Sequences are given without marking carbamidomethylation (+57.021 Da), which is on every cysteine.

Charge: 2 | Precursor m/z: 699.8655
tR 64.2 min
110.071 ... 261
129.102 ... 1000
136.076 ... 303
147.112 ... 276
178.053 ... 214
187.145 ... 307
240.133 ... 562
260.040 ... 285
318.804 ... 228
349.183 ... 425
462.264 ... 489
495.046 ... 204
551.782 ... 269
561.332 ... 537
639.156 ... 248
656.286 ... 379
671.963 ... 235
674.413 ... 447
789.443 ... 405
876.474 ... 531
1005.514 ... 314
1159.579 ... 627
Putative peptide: (pyro)-QKGPESDIVLSSR
How sure: 0.99
Runners-up: n/a
Error: +1.0 ppm; Matched intensity: 54%; Bond coverage: 9 of 12; From protein: Protein-arginine kinase (mcsB, A0ABM5M3K4); Protein positions: 17-29; Measured neutral mass: 1397.716 Da; Stretches of unproven order: Q1-K2, S11-R13
Peak assignments: 1159.579 = y11 | 240.133 = b2 | 561.332 = y5 | 876.474 = y8 | 462.264 = y4 | 674.413 = y6 | 349.183 = y3 | 789.443 = y7 | 1005.514 = y9 | 551.782 = y10(2+)

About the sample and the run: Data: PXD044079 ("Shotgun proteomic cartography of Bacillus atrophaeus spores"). This sample is of Bacillus atrophaeus ATCC 9372 origin. The sample: strain: ATCC 9372; material: spores; extract: SDS-PAGE single band, trypsin digest. Peptides were generated by digestion with trypsin. Acquisition was done on Q Exactive HF.